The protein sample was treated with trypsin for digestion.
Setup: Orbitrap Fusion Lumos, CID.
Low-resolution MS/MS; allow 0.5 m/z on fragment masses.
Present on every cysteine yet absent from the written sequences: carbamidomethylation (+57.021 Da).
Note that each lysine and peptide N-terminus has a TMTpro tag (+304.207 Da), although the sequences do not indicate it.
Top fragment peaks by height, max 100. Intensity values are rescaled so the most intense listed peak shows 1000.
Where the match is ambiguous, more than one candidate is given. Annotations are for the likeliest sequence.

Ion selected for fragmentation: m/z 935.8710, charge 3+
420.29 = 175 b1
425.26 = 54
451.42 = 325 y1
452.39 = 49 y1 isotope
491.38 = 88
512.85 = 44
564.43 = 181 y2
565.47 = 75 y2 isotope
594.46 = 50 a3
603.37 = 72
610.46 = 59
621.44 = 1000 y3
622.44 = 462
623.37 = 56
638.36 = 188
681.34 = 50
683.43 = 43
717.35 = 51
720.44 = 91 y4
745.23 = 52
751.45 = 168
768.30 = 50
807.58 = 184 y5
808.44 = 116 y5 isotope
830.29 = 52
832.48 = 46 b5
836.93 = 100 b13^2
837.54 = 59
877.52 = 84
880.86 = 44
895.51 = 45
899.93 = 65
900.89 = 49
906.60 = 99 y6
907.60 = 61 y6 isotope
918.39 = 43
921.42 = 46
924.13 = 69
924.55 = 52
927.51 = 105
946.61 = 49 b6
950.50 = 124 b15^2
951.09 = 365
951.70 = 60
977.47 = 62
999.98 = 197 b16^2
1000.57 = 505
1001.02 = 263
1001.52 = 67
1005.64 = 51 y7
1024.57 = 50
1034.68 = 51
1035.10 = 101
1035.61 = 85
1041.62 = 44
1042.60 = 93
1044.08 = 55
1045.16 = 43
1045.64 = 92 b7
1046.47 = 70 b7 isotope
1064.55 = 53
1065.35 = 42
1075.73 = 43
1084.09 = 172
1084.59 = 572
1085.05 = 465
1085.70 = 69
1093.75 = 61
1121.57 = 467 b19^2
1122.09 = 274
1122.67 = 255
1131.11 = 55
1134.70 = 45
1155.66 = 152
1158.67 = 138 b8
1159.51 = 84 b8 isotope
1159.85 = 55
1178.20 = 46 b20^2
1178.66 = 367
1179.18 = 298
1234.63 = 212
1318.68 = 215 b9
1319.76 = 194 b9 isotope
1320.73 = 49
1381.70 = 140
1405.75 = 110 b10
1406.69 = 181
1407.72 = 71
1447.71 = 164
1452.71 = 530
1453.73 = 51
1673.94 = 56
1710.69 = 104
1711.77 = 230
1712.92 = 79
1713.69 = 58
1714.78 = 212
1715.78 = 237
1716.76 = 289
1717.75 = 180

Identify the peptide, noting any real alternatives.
{"DTTPLNVLCSPGIQVVSVGIK": "99%"}

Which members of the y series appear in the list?
y1, y2, y3, y4, y5, y6 and y7.

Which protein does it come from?
Collagen alpha-1(VI) chain (COL6A1, P12109), residues 737 to 757.

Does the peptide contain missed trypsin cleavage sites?
Missed sites: 0.